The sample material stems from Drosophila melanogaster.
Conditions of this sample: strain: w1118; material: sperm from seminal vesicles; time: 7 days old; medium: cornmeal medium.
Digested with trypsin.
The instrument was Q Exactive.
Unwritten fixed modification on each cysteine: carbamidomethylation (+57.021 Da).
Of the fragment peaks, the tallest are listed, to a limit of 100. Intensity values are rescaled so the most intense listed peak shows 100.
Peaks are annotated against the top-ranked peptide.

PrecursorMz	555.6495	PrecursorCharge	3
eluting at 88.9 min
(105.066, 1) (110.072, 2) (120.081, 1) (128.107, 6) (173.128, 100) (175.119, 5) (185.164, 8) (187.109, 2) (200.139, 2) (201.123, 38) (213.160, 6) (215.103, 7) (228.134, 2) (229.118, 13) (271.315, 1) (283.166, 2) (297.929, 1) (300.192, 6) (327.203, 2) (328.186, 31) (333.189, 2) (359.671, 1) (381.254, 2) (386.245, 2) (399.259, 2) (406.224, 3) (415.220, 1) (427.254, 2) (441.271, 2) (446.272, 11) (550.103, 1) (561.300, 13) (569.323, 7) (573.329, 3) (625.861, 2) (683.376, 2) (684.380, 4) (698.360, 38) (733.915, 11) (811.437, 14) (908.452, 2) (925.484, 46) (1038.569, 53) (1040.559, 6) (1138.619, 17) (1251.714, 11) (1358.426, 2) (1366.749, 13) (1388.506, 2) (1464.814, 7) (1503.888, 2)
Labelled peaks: 175.119 is y1, 333.189 is y3, 446.272 is y4, 561.300 is y5, 698.360 is y6, 811.437 is y7, 406.224 is y7(2+), 925.484 is y8, 1038.569 is y9, 569.323 is y10(2+), 625.861 is y11(2+), 683.376 is y12(2+), 1464.814 is y13, 201.123 is b2, 300.192 is b3, 415.220 is b4, 908.452 is y8-NH3, 173.128 is a2, 185.164 is int. IV-CO, 187.109 is int. VD-CO, 200.139 is int. IN-CO, 213.160 is int. IV, 215.103 is int. VD, 228.134 is int. IN, 229.118 is int. DL, 327.203 is int. VIN, 328.186 is int. IVD, 427.254 is int. VDLV, 441.271 is int. IVDL, 110.072 is imm(H)
Candidates, best first: {"SIVDLVINIHDLASR": "secure"}
Formula: C73H125N21O23 | Precursor mass error: +0.6 ppm | Explained intensity: 83% | Protein match: Dynein-1, subspecies f (Dhc98D, Q9VAV5) | Position in protein: 1508-1522 | Species: Drosophila melanogaster | Observed mass: 1663.927 Da | Order taken from the database: S1-I2, A13-S14